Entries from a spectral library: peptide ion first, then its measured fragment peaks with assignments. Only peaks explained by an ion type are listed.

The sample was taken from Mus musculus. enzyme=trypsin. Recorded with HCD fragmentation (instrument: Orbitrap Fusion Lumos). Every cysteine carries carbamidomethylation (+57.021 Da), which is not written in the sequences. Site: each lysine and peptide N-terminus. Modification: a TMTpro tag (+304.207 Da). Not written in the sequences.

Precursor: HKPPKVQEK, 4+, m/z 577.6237
(305.215 17) <tag ion>
(414.279 7) <a1>
(437.792 30) <b2^2>
(442.274 17) <b1>
(451.320 9) <y1>
(478.639 5) <y7^3>
(486.319 3) <b3^2>
(501.001 4) <b5^3>
(534.025 3) <b6^3>
(580.363 7) <y2>
(619.723 4) <b8^3>
(622.740 7) <y8^3>
(668.928 9) <y6^2>
(708.421 9) <y3>
(717.453 100) <y7^2>
(807.493 7) <y4>
(846.588 3) <a2>
(854.540 6) <internal PPKVQ>
(856.043 4) <b7-NH3^2>
(874.577 9) <b2>
(983.585 3) <internal PPKVQE>
(1433.903 6) <y7>
Confidence: 99%

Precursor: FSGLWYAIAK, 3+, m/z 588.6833
(120.080 5) <F immonium>
(136.076 56) <Y immonium>
(157.134 8) <internal AI-CO>
(159.092 46) <W immonium>
(185.128 5) <internal AI>
(207.112 5) <internal YA-CO>
(235.108 4) <internal YA>
(305.215 25) <tag ion>
(451.321 100) <y1>
(452.283 4) <b1>
(522.358 69) <y2>
(568.340 4) <a3>
(596.337 15) <b3>
(635.442 24) <y3>
(681.427 13) <a4>
(706.480 14) <y4>
(709.422 76) <b4>
(867.504 7) <a5>
(895.501 57) <b5>
(1058.564 6) <b6>
(1129.603 8) <b7>
Confidence: 99%

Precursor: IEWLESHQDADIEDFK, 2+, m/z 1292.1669
(101.070 6) <Q immonium>
(305.214 44) <tag ion>
(390.304 37) <a1>
(418.299 76) <b1>
(451.319 64) <y1>
(547.342 100) <b2>
(598.388 98) <y2>
(705.425 22) <a3>
(713.416 29) <y3>
(733.421 56) <b3>
(814.902 13) <b11^2>
(842.456 30) <y4>
(846.503 50) <b4>
(955.542 28) <y5>
(975.547 46) <b5>
(1070.569 11) <y6>
(1199.646 16) <b7>
(1256.632 17) <y8>
(1283.660 13) <p-NH3^2>
Confidence: 99%

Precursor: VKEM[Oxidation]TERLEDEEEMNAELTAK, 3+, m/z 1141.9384
(305.215 22) <tag ion>
(376.288 9) <a1>
(404.283 18) <b1>
(451.320 43) <y1>
(522.357 32) <y2>
(623.405 35) <y3>
(736.491 23) <y4>
(836.584 7) <b2>
(865.530 10) <y5>
(936.572 9) <y6>
(965.627 8) <b3>
(1041.527 5) <y15^2>
(1050.618 9) <y7>
(1113.068 4) <b13-H2O^2>
(1120.600 40) <p-CH4SO^3>
(1120.934 100) <p-CH4SO^3+i>
(1136.261 15) <p-NH3^3>
(1181.649 4) <y8>
(1568.789 4) <y11>
(1569.794 5) <y11+i>
Confidence: 85%
Could also be: VKEMTERLEDEEEM[Oxidation]NAELTAK - 10%